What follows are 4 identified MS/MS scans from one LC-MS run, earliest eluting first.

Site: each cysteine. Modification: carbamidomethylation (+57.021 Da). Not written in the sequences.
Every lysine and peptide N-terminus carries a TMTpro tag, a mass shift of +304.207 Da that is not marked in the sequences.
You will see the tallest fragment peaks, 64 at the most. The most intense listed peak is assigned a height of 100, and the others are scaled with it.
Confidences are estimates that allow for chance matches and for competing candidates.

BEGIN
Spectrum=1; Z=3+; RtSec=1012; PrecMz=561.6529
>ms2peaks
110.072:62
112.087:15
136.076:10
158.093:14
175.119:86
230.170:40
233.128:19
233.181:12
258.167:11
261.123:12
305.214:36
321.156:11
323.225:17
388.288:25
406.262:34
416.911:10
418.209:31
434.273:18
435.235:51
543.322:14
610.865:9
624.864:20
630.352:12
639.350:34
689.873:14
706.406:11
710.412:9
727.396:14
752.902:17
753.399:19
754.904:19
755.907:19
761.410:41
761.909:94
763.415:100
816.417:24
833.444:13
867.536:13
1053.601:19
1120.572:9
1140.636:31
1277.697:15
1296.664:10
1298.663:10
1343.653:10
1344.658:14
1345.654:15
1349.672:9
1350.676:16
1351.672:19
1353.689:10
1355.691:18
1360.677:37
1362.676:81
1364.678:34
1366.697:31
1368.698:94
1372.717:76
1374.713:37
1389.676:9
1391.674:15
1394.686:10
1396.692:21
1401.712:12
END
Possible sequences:
* THSGEKPYR | 0.99
Calculated mass: 1681.9397 Da
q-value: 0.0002
Peak labels: 110.072 (imm. H), 112.087 (imm. R-NH3), 136.076 (imm. Y), 158.093 (y1-NH3), 175.119 (y1), 305.214 (cleaved tag), 321.156 (y2-NH3), 406.262 (b1), 418.209 (y3-NH3), 434.273 (y4++), 435.235 (y3), 543.322 (b2), 624.864 (b6++), 630.352 (b3), 639.350 (y8++), 706.406 (internal SGEK), 816.417 (b5), 867.536 (y4), 1053.601 (y6), 1140.636 (y7), 1277.697 (y8)

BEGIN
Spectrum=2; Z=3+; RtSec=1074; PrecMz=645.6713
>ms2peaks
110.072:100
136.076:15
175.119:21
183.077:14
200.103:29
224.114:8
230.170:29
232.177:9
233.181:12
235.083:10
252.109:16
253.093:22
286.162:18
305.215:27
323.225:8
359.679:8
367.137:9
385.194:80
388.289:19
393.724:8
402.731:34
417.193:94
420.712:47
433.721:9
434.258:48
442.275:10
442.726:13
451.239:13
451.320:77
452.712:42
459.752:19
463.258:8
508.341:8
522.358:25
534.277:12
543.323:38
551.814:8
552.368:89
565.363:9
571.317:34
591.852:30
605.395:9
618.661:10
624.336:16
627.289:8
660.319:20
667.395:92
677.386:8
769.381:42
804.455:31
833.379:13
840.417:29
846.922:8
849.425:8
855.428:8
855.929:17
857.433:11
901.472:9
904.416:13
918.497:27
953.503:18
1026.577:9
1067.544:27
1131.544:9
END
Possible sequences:
* EHM[Oxidation]DAINHDTK | 0.99
Calculated mass: 1933.9813 Da
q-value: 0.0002
Peak labels: 110.072 (imm. H), 224.114 (internal NH-CO), 252.109 (internal NH), 253.093 (internal HD), 286.162 (b2++), 305.215 (cleaved tag), 359.679 (b3++), 367.137 (internal NHD), 393.724 (y4-H2O++), 402.731 (y4++), 417.193 (b4++), 434.258 (b1), 451.239 (y5-NH3++), 451.320 (y1), 452.712 (b5++), 459.752 (y5++), 543.323 (a2), 551.814 (y7++), 552.368 (y2), 571.317 (b2), 624.336 (parent-CH4SO+++), 667.395 (y3), 769.381 (b4-CH4SO), 804.455 (y4), 833.379 (b4), 840.417 (b5-CH4SO), 901.472 (y5-NH3), 904.416 (b5), 918.497 (y5), 953.503 (b6-CH4SO), 1067.544 (b7-CH4SO), 1131.544 (b7)

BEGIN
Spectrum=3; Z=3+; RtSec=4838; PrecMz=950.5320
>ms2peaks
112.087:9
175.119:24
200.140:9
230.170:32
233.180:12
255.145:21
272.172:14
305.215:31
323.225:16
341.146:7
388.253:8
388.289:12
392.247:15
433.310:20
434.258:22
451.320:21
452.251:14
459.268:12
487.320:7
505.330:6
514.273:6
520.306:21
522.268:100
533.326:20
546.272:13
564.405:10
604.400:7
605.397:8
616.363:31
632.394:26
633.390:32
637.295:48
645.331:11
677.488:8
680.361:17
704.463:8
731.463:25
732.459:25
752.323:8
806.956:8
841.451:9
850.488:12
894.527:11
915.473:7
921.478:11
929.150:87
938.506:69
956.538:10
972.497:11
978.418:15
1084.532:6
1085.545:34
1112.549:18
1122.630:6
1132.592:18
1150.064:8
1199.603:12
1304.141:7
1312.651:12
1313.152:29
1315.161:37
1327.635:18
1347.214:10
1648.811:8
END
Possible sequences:
* EVVVYLDDNQKPPVGEGLNR | 0.98
Calculated mass: 2848.5580 Da
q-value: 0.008
Peak labels: 112.087 (imm. R-NH3), 175.119 (y1), 305.215 (cleaved tag), 434.258 (b1), 459.268 (y4), 505.330 (a2), 533.326 (b2), 604.400 (a3), 632.394 (b3), 645.331 (y6), 731.463 (b4), 806.956 (y12++), 841.451 (y8), 894.527 (b5), 921.478 (y9-NH3), 938.506 (y9), 956.538 (b11++), 1122.630 (b7)

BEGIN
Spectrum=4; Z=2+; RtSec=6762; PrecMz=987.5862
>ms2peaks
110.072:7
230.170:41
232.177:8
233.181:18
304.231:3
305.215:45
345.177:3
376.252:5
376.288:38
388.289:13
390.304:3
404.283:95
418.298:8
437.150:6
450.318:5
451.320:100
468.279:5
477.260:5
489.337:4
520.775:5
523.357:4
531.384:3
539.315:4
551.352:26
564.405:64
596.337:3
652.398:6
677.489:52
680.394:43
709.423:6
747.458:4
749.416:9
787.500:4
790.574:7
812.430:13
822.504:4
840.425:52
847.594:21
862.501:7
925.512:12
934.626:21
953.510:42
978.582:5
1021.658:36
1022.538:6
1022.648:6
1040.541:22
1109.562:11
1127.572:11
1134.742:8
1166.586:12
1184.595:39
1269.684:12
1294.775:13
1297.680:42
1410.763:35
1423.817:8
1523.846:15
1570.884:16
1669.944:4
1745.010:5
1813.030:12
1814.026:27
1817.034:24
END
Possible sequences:
* VFECISSGIILK | 0.99
Calculated mass: 1973.1517 Da
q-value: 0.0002
Peak labels: 305.215 (cleaved tag), 345.177 (internal ISSG), 376.288 (a1), 404.283 (b1), 437.150 (internal FEC), 451.320 (y1), 523.357 (a2), 551.352 (b2), 564.405 (y2), 652.398 (a3), 677.489 (y3), 680.394 (b3), 790.574 (y4), 812.430 (a4), 840.425 (b4), 847.594 (y5), 925.512 (a5), 934.626 (y6), 953.510 (b5), 978.582 (parent-H2O++), 1021.658 (y7), 1022.538 (b6-H2O), 1040.541 (b6), 1109.562 (b7-H2O), 1127.572 (b7), 1134.742 (y8), 1166.586 (b8-H2O), 1184.595 (b8), 1269.684 (a9), 1294.775 (y9), 1297.680 (b9), 1410.763 (b10), 1423.817 (y10), 1523.846 (b11), 1570.884 (y11)

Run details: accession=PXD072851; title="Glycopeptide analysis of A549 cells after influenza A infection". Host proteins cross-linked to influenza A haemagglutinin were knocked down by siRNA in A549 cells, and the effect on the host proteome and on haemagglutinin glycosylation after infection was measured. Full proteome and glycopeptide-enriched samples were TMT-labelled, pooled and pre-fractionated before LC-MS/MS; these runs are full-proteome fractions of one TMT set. Sample conditions: organism: Homo sapiens; influenza A virus; strain: A549; material: cells; fraction: F13. Protease: trypsin. Precursor fragmentation: HCD.